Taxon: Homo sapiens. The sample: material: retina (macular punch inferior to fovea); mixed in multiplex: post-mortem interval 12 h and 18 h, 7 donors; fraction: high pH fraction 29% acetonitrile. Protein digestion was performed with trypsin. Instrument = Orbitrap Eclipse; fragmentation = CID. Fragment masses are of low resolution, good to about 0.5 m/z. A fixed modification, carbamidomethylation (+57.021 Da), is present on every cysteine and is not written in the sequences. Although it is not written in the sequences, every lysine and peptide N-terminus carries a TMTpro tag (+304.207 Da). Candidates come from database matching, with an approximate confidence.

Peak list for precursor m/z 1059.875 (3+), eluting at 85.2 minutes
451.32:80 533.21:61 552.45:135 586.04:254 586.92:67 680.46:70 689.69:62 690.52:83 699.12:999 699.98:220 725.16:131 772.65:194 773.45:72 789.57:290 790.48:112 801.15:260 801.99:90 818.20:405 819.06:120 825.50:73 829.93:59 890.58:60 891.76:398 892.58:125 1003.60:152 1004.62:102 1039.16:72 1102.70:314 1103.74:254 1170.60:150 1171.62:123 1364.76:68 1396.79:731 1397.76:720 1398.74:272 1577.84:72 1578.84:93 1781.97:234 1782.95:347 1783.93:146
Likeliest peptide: LGQSVTLVCDAEGFPEPTM[+15.9949]SWTK
Probability correct: 98%
Lower-ranked matches: nothing close
Modifications: oxidation on M19; Matched intensity: 72%; Source protein: Neural cell adhesion molecule 1 (NCAM1, P13591); Residues: 227-249; Organism: Homo sapiens; Precursor neutral mass: 3176.603 Da; Cleavage: one end was not made by the enzyme
Identified fragments: 451.32 y1; 552.45 y2; 586.04 y7^2; 690.52 b4; 699.12 y9^2; 725.16 b11^2; 772.65 y10^2 or b5-17; 789.57 b5; 790.48 b5 iso1; 801.15 y11^2; 818.20 b13^2; 825.50 y4; 890.58 b6; 891.76 b14^2; 1003.60 b7; 1102.70 b8; 1170.60 y7; 1171.62 y7 iso1; 1396.79 y9; 1397.76 y9 iso1; 1577.84 b12; 1781.97 b14